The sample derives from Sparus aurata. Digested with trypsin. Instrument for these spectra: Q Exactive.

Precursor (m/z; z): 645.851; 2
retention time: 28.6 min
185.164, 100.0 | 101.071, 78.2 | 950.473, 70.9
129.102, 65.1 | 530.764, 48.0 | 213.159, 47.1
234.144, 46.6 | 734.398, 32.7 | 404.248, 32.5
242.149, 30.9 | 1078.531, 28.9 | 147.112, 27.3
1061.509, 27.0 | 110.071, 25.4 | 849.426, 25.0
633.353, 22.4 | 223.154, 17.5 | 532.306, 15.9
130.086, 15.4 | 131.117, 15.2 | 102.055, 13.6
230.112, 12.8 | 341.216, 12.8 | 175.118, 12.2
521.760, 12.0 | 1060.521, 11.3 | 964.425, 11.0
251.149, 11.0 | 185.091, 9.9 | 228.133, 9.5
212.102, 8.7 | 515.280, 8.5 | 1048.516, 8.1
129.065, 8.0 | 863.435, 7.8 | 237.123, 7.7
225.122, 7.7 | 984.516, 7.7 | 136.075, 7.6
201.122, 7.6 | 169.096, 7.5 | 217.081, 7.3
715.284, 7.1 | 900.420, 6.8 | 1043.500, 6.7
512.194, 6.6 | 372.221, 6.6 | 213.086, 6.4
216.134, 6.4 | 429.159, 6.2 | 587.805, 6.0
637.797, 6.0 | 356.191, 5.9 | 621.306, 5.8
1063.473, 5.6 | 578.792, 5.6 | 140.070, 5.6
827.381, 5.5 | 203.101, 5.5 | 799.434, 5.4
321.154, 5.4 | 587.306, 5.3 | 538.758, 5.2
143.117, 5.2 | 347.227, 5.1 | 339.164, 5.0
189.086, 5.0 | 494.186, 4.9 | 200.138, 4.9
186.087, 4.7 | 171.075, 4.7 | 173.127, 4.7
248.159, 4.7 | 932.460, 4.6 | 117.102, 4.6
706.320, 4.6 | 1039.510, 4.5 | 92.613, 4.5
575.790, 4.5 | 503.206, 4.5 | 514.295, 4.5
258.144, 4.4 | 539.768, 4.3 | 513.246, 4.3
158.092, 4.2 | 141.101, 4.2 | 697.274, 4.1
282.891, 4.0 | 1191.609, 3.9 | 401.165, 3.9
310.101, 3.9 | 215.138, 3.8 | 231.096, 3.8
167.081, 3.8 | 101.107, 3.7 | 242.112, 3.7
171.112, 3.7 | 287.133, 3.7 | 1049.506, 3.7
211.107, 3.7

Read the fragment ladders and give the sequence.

Precursor m/z 645.851, charge 2+, neutral mass 1289.687 Da.

y series from the C-terminal end, starting value H2O + H+ (19.018):
y1 147.112: +128.094 = K
y2 234.144: +87.032 = S
y3 347.227: +113.083 = L/I
y4 404.248: +57.021 = G
y5 532.306: +128.058 = Q
y6 633.353: +101.047 = T
y7 734.398: +101.045 = T
y8 849.426: +115.028 = D
y9 950.473: +101.047 = T
y10 1078.531: +128.058 = Q
y11 1191.609: +113.078 = L/I
Remaining mass between the last y ion and MH+: 99.09 = V

b series from the N-terminal end, starting value H+ (1.007):
b2 213.159: +212.152 = a mass that would fit L/I + V
b3 341.216: +128.057 = Q

matched_peptide = VLQTDTTQGISK; calculated_mass = 1289.683 Da. The mass differences alone cannot distinguish L from I.

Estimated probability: 99%
Peaks accounted for: {"185.164": "a2", "101.071": "Imm-Q", "950.473": "y9", "129.102": "y1-H2O", "530.764": "y10-H2O++", "213.159": "b2", "234.144": "y2", "734.398": "y7", "404.248": "y4", "242.149": "int. LQ", "1078.531": "y10", "147.112": "y1", "1061.509": "y10-NH3", "849.426": "y8", "633.353": "y6", "532.306": "y5", "130.086": "y1-NH3", "230.112": "int. QT", "341.216": "b3", "1060.521": "y10-H2O", "185.091": "int. TT-H2O", "212.102": "int. QT-H2O", "515.280": "y5-NH3", "201.122": "int. IS", "217.081": "int. TD", "216.134": "y2-H2O", "587.805": "y11-H2O++ 13C", "203.101": "int. TT", "587.306": "y11-H2O++", "143.117": "int. GI-CO", "347.227": "y3", "189.086": "int. TD-CO", "186.087": "int. QG", "173.127": "int. IS-CO", "932.460": "y9-H2O", "514.295": "y5-H2O", "258.144": "int. GIS", "539.768": "y10++", "158.092": "int. QG-CO", "1191.609": "y11", "101.107": "Imm-K", "171.112": "int. GI", "287.133": "int. TQG"}